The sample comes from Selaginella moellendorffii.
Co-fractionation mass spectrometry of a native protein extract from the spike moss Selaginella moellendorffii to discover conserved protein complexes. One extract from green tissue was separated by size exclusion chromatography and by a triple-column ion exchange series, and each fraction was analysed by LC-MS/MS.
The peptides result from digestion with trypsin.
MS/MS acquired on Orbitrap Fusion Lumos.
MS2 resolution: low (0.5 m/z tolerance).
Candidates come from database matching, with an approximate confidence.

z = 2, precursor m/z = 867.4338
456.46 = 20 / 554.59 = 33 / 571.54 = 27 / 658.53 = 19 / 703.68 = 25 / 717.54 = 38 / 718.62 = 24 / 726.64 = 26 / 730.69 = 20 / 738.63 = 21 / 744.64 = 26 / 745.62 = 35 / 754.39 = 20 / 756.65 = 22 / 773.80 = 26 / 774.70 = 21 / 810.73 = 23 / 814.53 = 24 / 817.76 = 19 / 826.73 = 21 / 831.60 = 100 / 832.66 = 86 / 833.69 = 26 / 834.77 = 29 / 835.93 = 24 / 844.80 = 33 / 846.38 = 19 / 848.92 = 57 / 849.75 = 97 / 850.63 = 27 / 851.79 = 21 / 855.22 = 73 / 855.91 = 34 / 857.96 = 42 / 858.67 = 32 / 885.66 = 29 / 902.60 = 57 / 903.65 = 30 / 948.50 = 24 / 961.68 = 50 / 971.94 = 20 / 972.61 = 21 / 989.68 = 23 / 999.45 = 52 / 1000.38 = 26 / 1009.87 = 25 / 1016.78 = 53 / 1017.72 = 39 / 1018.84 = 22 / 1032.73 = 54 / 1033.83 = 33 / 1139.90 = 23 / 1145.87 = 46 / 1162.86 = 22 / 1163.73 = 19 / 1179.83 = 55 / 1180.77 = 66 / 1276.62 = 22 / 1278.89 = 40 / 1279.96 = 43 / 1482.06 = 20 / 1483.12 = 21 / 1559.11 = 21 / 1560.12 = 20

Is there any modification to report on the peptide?
None.

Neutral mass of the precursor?
Result 1732.853 Da; calc: (m/z − 1.00728) × 2.

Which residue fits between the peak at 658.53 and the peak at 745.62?
It works out to 87.09, which fits serine (S) (residue mass 87.03).

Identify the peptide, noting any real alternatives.
ENLTMLAESSSDPVLK (almost certain)

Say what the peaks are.
832.66 (y8+); 902.60 (b8+); 1032.73 (y10+); 961.68 (y9+); 1145.87 (y11+); 745.62 (y7+); 1033.83 (y10+ 13C); 858.67 (precursor-H2O++); 903.65 (b8+ 13C); 885.66 (b8-NH3+); 571.54 (y5+); 833.69 (y8+ 13C); 989.68 (b9+); 756.65 (b7-NH3+); 972.61 (b9-NH3+); 456.46 (y4+); 658.53 (y6+); 1163.73 (b11+)

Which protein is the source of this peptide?
Uncharacterized protein (SELMODRAFT_80994, D8QYQ2), residues 76 to 91.

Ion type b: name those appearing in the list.
b8, b9 and b11.

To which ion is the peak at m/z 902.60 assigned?
m/z 902.60 is b8+: the first 8 residues (ENLTMLAE), charge 1+.